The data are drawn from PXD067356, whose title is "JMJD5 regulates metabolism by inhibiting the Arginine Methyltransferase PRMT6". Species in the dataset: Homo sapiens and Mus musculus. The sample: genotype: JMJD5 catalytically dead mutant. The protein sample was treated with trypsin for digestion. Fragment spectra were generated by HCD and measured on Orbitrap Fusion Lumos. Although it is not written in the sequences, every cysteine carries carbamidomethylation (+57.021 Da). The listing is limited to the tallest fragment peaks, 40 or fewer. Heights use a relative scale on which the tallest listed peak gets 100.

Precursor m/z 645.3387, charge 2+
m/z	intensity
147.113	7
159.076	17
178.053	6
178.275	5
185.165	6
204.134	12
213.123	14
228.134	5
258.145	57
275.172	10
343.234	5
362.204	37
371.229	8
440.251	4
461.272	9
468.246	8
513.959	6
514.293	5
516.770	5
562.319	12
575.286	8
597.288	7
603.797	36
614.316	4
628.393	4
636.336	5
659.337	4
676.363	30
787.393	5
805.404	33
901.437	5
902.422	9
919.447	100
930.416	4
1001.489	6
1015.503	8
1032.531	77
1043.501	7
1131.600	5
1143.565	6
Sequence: TGVLNENTVSAGK
Confidence: almost certain
Modifications: none | Elemental formula: C53H92N16O21 | Explained intensity: 81% | Protein's organism: Homo sapiens | Neutral mass: 1288.663 Da | Order taken from the database: T1-G2
Peak labels:
  147.113 y1
  159.076 b2
  204.134 y2
  228.134 int(LN)
  258.145 b3
  275.172 y3
  343.234 a4
  362.204 y4
  371.229 b4
  461.272 y5
  468.246 b5-NH3
  516.770 y10 2+
  562.319 y6
  597.288 b6-NH3
  614.316 b6
  636.336 p-H2O 2+
  659.337 y7-NH3
  676.363 y7
  787.393 y8-H2O
  805.404 y8
  901.437 y9-H2O
  902.422 y9-NH3
  919.447 y9
  1015.503 b10
  1032.531 y10
  1131.600 y11
  1143.565 b12